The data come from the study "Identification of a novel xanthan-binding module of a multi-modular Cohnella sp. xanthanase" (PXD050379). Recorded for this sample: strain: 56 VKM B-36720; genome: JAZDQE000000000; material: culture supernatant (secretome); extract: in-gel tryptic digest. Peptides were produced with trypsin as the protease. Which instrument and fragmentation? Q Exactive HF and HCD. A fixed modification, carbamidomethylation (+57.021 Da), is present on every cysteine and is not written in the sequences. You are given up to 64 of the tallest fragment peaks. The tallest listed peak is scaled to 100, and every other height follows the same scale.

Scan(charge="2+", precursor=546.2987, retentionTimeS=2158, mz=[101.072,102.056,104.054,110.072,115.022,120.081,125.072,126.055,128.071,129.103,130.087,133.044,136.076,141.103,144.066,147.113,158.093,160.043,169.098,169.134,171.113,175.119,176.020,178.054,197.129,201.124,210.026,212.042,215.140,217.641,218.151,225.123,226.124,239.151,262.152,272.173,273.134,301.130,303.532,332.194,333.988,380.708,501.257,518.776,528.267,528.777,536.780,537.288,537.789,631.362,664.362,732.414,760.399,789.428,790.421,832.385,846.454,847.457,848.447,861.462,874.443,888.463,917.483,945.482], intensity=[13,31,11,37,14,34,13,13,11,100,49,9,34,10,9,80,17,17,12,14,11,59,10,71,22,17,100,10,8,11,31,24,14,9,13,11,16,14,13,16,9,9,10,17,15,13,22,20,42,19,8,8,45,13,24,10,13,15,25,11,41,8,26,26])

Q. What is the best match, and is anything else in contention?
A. VRDLFENAK
Assignment confidence: 98%

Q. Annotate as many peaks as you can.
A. 102.056 E immonium | 120.081 F immonium | 129.103 y1-H2O | 130.087 y1-NH3 | 147.113 y1 | 201.124 y2-NH3 | 218.151 y2 | 239.151 b2-NH3 | 332.194 y3 | 380.708 b6 2+ | 537.288 parent-H2O 2+ | 537.789 parent-NH3 2+ | 631.362 b5 | 760.399 b6 | 846.454 a7 | 874.443 b7 | 917.483 a8 | 945.482 b8

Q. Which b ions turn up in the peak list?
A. b5, b6, b7 and b8.

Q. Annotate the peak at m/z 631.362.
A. m/z 631.362: b5, the first 5 residues (VRDLF), charge 1+.